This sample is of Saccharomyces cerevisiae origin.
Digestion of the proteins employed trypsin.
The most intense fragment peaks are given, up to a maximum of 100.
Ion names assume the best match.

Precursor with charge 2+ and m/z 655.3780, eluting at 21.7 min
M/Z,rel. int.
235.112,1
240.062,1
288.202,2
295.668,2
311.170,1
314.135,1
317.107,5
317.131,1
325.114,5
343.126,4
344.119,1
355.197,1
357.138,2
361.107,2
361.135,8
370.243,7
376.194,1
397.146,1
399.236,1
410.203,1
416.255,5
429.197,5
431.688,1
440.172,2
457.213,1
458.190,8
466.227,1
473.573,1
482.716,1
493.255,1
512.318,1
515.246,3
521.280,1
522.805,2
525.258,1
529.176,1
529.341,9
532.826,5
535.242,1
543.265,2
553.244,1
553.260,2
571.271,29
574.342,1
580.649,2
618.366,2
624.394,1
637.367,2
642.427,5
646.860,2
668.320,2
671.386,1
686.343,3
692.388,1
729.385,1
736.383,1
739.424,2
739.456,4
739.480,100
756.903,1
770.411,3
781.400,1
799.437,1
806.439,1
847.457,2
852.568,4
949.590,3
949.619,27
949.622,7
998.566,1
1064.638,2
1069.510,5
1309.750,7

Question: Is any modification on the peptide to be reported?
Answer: The answer is no.

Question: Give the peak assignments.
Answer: 739.48 = y6, 571.27 = b6, 949.62 = y8, 529.34 = y4, 361.14 = b4, 458.19 = b5, 370.24 = y6 2+, 1309.75 = precursor, 416.26 = y3, 642.43 = y5, 532.83 = y9 2+, 343.13 = b4-H2O, 852.57 = y7, 553.26 = b6-H2O, 618.37 = y11-NH3 2+, 288.20 = y2, 440.17 = b5-H2O, 668.32 = b7, 646.86 = precursor-NH3 2+, 1064.64 = y9, 574.34 = y10-H2O 2+, 781.40 = b8, 512.32 = y4-NH3, 314.14 = int TDP, 399.24 = y3-NH3

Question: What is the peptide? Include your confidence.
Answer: GSTDPIPILQLR
Posterior probability: 99%

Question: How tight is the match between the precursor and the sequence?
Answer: The m/z should be 655.3774 in theory, so the error is +1.0 ppm.